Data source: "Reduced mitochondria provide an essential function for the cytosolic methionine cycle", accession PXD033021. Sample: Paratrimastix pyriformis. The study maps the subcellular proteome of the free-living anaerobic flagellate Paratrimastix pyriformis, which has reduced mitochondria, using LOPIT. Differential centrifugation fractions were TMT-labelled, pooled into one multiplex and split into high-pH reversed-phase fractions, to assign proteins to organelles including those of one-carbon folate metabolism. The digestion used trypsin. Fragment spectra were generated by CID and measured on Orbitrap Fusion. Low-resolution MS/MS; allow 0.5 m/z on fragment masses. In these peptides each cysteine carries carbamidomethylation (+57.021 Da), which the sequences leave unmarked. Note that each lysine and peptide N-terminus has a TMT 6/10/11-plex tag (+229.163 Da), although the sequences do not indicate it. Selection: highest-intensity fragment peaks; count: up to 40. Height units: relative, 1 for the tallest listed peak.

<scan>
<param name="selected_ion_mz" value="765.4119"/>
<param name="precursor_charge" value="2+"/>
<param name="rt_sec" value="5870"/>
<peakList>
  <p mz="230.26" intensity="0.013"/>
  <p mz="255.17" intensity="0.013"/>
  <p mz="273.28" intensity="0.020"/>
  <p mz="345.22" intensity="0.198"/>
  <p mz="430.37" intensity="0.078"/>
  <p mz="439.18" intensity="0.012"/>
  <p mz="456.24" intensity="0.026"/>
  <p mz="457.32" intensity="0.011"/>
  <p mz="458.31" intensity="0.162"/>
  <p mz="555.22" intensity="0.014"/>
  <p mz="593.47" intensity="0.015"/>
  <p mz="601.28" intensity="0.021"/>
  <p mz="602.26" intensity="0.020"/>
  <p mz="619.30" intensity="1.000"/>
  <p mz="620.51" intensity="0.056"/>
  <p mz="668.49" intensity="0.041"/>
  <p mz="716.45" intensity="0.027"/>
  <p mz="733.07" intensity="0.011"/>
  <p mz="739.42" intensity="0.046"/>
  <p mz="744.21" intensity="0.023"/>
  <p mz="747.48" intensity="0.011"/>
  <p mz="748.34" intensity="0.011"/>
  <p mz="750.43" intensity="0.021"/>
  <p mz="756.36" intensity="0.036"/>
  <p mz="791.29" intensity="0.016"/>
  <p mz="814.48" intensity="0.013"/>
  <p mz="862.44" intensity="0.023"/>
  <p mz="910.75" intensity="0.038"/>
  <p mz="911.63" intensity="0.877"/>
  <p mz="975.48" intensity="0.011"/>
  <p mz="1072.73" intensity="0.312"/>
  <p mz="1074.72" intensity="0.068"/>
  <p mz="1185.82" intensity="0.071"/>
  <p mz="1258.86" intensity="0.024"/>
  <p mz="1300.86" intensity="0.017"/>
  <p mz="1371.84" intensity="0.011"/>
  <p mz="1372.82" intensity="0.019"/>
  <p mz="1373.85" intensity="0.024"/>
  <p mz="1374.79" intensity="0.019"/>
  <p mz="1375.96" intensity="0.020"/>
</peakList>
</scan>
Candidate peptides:
  DIPLAGDYPSPR (0.99)
Calculated monoisotopic mass: 1528.8088 Da; Mass error: +0.3 ppm; Share of listed intensity explained: 88%; Bond coverage: 7 of 11
What each peak is:
mz,ion
456.24,y4
619.30,y5
862.44,y8
1072.73,y10
1185.82,y11
345.22,b1
458.31,b2
668.49,b4
739.42,b5
911.63,b7
1074.72,b8
1258.86,b10
601.28,y5-H2O
716.45,y6-H2O
430.37,a2
756.36,precursor-H2O++
457.32,y4 13C